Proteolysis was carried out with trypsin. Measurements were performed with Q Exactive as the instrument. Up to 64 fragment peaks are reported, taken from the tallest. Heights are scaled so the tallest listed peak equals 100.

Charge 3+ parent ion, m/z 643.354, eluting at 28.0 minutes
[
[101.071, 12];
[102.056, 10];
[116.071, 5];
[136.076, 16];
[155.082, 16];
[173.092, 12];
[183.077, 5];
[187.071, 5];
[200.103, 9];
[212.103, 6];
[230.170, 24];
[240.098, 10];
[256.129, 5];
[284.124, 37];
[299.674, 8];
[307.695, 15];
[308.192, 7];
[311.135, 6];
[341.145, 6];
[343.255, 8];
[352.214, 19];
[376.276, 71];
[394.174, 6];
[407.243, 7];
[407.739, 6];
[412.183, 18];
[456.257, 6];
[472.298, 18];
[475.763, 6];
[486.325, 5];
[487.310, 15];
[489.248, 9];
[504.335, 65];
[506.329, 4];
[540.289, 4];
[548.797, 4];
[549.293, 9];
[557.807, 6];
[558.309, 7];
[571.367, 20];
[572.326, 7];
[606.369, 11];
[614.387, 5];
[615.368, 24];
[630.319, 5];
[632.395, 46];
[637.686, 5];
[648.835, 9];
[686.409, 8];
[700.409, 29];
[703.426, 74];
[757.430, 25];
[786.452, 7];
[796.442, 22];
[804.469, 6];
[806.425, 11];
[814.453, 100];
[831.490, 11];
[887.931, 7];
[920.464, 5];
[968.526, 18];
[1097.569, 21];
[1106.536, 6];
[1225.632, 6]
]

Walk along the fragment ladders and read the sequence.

Precursor m/z = 643.354, charge = 3+, neutral mass = 1927.040 Da.

Stepping through the y ions from the C-terminus, beginning from water plus a proton (19.018):
y1 376.276: +357.258 = K(+229.16)
y2 504.335: +128.059 = Q
y3 632.395: +128.060 = Q
y4 703.426: +71.031 = A
y5 831.490: +128.064 = Q
MH+ minus the last y ion: 1096.56 = a stretch that the mass alone does not identify

b ions read from the N-terminal end; the starting point is a proton (1.007):
b1 343.255: +342.248 = L/I with the terminal +229.16
b2 472.298: +129.043 = E
b3 571.367: +99.069 = V
b4 700.409: +129.042 = E
b5 757.430: +57.021 = G
b6 814.453: +57.023 = G
b8 968.526: +154.073 = a gap consistent with G + P
b9 1097.569: +129.043 = E
b10 1225.632: +128.063 = Q

Reading, N- to C-terminus: [TMT6plex]-LEVEGG[154.073 Da]EQAQQK[TMT6plex] (unresolved stretches are given as masses). Read L as L or I.

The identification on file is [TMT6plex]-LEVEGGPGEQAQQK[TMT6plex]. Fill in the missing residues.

PG accounts for the 154.073 gap (calc. 154.074).
Peptide mass: 1927.042 Da (calculated).

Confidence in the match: confident
What each peak is:
376.276 y1
504.335 y2
632.395 y3
703.426 y4
831.490 y5
557.807 y8²⁺
343.255 b1
472.298 b2
571.367 b3
700.409 b4
757.430 b5
814.453 b6
968.526 b8
1097.569 b9
1225.632 b10
486.325 y2-H2O
487.310 y2-NH3
614.387 y3-H2O
615.368 y3-NH3
686.409 y4-NH3
407.739 y5-NH3²⁺
548.797 y8-H2O²⁺
549.293 y8-NH3²⁺
796.442 b6-H2O
786.452 a6
637.686 prec-NH3³⁺
155.082 internal GP
187.071 internal EG
200.103 internal QA
212.103 internal GGP
284.124 internal PGE
341.145 internal EGGP
412.183 internal PGEQ
101.071 Imm-Q
102.056 Imm-E
230.170 whole tag
558.309 y8²⁺ 13C